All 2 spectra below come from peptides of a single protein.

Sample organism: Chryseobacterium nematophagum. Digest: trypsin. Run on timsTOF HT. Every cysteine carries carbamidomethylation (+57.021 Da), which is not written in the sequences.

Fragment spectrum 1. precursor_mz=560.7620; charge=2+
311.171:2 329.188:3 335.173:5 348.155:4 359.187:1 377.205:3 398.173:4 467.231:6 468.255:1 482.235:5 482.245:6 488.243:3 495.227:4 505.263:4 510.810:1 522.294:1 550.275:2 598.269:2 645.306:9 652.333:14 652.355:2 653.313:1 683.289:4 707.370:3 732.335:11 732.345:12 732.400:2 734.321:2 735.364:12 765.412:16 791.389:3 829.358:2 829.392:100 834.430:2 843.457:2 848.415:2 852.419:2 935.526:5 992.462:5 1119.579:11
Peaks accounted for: 335.173 = y3+ +MGK, 482.245 = y4+ +F, 645.306 = y5+ +Y, 732.335 = y6+ +S, 829.392 = y7+ +P, 992.462 = y8+ +Y, 348.155 = internal YPS, 398.173 = internal SYF, 495.227 = internal PSYF, 683.289 = internal PSYFMG
Call: AGYPSYFMGK
Probability correct: 0.99
Another precursor seems to contribute: ADGLIFQTEK, 2+, precursor 561.30. Ions: 377.205 = y3+, 505.263 = y4+, 652.333 = y5+, 765.412 = y6+, 935.526 = y8+

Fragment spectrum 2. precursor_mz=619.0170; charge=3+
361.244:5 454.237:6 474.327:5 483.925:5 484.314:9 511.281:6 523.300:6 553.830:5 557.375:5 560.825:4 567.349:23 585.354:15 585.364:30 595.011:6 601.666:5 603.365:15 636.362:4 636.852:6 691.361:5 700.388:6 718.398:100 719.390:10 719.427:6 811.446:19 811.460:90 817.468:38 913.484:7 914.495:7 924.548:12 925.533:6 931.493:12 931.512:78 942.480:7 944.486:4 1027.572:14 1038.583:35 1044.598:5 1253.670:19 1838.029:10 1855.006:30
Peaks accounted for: 361.244 = y3+ +LTK, 474.327 = y4+ +I, 603.365 = y5+ +E, 718.398 = y6+ +D, 817.468 = y7+ +V, 931.512 = y8+ +N, 1044.598 = y9+ +I, 484.314 = b4+, 585.364 = b5+ +T, 811.460 = b7+ +PE, 924.548 = b8+ +I, 1038.583 = b9+ +N, 691.361 = b12++ +VDE, 700.388 = y6-H2O+, 913.484 = y8-H2O+, 914.495 = y8-NH3+, 1027.572 = y9-NH3+, 1253.670 = y11-NH3+, 567.349 = b5-H2O+, 511.281 = b9-NH3++, 560.825 = b10-NH3++
Call: KIELTPEINVDEILTK
Probability correct: 0.99

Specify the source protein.
Phosphoglucosamine mutase (glmM, A0A3M7TDI4).

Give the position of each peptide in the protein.
AGYPSYFMGK (371-380), KIELTPEINVDEILTK (382-397).

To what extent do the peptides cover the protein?
26 of 460 residues; coverage 6%.